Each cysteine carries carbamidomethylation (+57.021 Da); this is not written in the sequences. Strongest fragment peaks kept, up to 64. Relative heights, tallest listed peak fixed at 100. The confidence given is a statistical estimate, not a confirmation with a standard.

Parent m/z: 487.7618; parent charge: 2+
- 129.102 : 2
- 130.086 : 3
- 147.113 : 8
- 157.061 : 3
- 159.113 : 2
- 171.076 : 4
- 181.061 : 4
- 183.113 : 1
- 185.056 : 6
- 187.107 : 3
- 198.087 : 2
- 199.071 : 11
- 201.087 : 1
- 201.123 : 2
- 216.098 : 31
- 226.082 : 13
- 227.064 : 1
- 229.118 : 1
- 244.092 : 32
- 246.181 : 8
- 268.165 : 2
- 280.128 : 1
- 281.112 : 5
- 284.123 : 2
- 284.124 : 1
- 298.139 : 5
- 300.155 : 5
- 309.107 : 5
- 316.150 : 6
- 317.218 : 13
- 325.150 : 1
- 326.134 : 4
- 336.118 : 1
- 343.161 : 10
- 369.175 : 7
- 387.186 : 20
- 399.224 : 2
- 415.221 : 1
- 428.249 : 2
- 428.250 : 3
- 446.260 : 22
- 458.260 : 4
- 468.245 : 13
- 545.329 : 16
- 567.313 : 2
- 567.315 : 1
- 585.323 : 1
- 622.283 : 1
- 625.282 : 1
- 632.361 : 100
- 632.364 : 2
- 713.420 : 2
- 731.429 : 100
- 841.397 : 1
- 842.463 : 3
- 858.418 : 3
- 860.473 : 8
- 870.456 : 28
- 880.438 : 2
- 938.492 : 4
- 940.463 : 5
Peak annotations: y1 (147.11), y2 (246.18), y3 (317.22), y4 (446.26), y5 (545.33), y6 (632.36), y7 (731.43), y8 (860.47), b2 (244.09), b3 (343.16), y1-18 (129.10), y1-17 (130.09), y4-18 (428.25), y7-18 (713.42), y8-18 (842.46), b2-18 (226.08), b2-17 (227.06), b3-18 (325.15), b3-17 (326.13), a2 (216.10), internal-VS-28 (159.11), internal-VS (187.11), internal-EA (201.09), internal-EV-28 (201.12), internal-EV (229.12), internal-EVS-18 (298.14), internal-VEA (300.16), internal-EVS (316.15), internal-SVEA (387.19), internal-VEAV (399.22), internal-EVSV (415.22)
ID: NEVSVEAVK
Est. probability: 99%
Mods: none
Molecular formula: C41H71N11O16
Mass error: +1.0 ppm
Intensity explained: 77%
Cleavages seen: 8 of 8
Precursor neutral mass: 973.509 Da

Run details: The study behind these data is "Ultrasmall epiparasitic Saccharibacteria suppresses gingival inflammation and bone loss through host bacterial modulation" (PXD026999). Biological source: Schaalia odontolytica. Experimental condition: material: cell wall; medium: brain heart infusion (BHI) broth; time: 24 h growth; extract: mutanolysin-released cell wall proteins. Proteins were digested with trypsin. Source instrument: Orbitrap Fusion.